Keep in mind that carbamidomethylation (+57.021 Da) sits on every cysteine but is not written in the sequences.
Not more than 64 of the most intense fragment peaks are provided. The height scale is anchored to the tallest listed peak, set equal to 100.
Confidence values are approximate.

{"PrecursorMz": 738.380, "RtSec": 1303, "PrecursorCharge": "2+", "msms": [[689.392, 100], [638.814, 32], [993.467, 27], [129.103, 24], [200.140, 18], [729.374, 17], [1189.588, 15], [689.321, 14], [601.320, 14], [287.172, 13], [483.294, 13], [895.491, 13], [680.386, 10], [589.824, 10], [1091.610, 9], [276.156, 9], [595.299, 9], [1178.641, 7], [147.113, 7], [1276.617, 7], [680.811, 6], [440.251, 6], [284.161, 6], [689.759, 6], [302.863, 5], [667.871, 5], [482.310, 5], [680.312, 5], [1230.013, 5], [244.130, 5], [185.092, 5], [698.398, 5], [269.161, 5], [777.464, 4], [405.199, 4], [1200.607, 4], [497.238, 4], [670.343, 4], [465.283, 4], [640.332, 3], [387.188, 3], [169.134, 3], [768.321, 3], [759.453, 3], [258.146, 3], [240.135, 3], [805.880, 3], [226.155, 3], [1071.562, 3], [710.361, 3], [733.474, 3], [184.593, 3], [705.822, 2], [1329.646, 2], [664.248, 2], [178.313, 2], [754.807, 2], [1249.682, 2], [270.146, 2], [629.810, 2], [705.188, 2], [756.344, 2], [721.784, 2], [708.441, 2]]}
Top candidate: AKSPVPKS(ph)PVEEK, probability 0.99
Modifications: phosphorylation on S8
Calculated mass: 1474.7433 Da
Explained intensity: 77%
Cleavages seen: 8 of 12
Protein match: Neurofilament medium polypeptide (NEFM, P07197)
Protein's organism: Homo sapiens
Matched peaks: 129.103 -> y1-H2O, 147.113 -> y1, 185.092 -> internal-SP, 200.140 -> b2, 226.155 -> internal-PK, 258.146 -> y2-H2O, 269.161 -> b3-H2O, 270.146 -> b3-NH3, 276.156 -> y2, 284.161 -> internal-SPV, 287.172 -> b3, 387.188 -> y3-H2O, 405.199 -> y3, 465.283 -> b5-H2O, 483.294 -> b5, 497.238 -> y8++, 589.824 -> y11-H3PO4++, 595.299 -> y10++, 601.320 -> y5, 629.810 -> y11-H2O++, 638.814 -> y11++, 670.343 -> y6-H3PO4, 689.392 -> prec-H3PO4++, 708.441 -> b7, 729.374 -> prec-H2O++, 768.321 -> y6, 777.464 -> b8-H3PO4, 895.491 -> y8-H3PO4, 993.467 -> y8, 1071.562 -> b10, 1091.610 -> y10-H3PO4, 1178.641 -> y11-H3PO4, 1189.588 -> y10, 1200.607 -> b11, 1276.617 -> y11, 1329.646 -> b12

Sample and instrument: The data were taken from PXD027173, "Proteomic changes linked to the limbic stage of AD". Taxonomy: Homo sapiens. Sample conditions: material: brain tissue, entorhinal cortex; clinical group: Alzheimer's disease (Braak stage III-IV); extract: Fe(III)-IMAC phosphopeptide enrichment. Enzyme used for proteolysis: trypsin. Instrument: Q Exactive HF (fragmentation by HCD).